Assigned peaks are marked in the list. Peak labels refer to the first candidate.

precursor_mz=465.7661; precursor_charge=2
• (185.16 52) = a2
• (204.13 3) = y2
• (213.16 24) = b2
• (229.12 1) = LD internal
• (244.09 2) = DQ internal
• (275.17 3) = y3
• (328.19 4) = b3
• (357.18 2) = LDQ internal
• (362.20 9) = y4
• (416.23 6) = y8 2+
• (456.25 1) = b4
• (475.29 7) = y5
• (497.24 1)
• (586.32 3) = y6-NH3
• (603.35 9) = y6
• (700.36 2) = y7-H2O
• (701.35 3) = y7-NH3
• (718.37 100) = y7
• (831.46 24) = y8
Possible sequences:
* VLDQLSAGK	high, 99%
Elemental formula: C40H71N11O14
Error: -0.6 ppm
Intensity explained: 100%
Backbone bonds with an ion: 7 of 8
Residues the ladder does not order: G8-K9

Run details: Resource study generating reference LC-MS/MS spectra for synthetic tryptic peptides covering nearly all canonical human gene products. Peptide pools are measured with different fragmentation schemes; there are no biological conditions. Fragmentation was done with HCD. Material: synthetic peptides.